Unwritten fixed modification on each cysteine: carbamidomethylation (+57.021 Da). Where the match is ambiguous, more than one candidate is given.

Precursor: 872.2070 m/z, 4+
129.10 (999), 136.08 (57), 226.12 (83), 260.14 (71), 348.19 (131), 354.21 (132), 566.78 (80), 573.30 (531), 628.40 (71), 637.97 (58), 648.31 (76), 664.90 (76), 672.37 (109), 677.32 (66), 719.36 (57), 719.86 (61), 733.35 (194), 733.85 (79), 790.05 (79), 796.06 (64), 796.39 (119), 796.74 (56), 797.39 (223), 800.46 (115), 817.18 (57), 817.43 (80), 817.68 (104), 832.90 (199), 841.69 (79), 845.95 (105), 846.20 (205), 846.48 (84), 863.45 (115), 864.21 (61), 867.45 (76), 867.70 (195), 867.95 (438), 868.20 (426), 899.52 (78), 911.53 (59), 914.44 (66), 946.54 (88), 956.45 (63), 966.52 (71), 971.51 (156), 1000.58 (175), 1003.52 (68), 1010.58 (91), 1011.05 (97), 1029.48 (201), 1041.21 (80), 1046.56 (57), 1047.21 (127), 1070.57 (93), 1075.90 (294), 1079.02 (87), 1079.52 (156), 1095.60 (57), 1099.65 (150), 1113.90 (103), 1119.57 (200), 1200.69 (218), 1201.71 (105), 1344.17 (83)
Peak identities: 348.19 y3, 573.30 y5, 672.37 y6, 800.46 y7, 899.52 y8, 1000.58 y9, 1099.65 y10, 1200.69 y11, 664.90 y12(2+), 946.54 y17(2+), 1095.60 y20(2+), 1075.90 y30(3+), 1119.57 y31(3+), 260.14 b2, 566.78 b11(2+), 648.31 b12(2+), 733.35 b14(2+), 797.39 b15(2+), 832.90 b16(2+), 914.44 b17(2+), 1029.48 b19(2+), 1079.02 b20(2+), 796.06 b22(3+), 971.51 b27(3+), 1046.56 b29(3+), 956.45 b18-17(2+), 867.45 precursor-18(4+), 867.70 precursor-17(4+), 226.12 internal-PQ, 354.21 internal-PQK, 136.08 imm(Y), 796.39 b22(3+)+i, 867.95 precursor-17(4+)+i, 868.20 precursor-17(4+)+2i, 1079.52 b20(2+)+i
Interpretation: KMSGSGRELGEYGLQAYTEVKTVTVKVPQKNS picked at isotope +1 (confidence 90%)
Chemical formula: C151H250N42O50S
Calculated mass: 3483.8032 Da
Protein match: Aldehyde dehydrogenase, mitochondrial (ALDH2, P05091)
Organism: Homo sapiens
Stretches of unproven order: S3-E11, G13-L14, T18-E19, P28-Q29, K30-S32

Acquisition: Source organism: Homo sapiens. Fragmentation | HCD.